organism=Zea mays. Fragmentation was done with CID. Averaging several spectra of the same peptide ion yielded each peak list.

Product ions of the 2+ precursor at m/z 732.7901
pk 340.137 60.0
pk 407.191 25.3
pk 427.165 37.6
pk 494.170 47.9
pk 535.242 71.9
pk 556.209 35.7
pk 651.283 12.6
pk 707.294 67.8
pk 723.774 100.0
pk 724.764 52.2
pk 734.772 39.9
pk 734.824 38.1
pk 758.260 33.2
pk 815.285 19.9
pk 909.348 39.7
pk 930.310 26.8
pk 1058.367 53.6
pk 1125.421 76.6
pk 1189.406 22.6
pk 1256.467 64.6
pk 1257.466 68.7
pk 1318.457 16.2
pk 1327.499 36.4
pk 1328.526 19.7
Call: HAMSESDGDGAMEK
Confidence in the match: firm
Calculated monoisotopic mass: 1463.5657 Da
Residues the ladder does not order: S6-D7
Peaks accounted for: 407.191 is y3+, 535.242 is y5+, 707.294 is y7+, 909.348 is y9+, 1125.421 is y11+, 1256.467 is y12+, 1327.499 is y13+, 340.137 is b3+, 427.165 is b4+, 556.209 is b5+, 758.260 is b7+, 815.285 is b8+, 930.310 is b9+, 494.170 is b10++, 1058.367 is b11+, 1189.406 is b12+, 1318.457 is b13+, 723.774 is precursor-H2O++, 1257.466 is y12+ iso1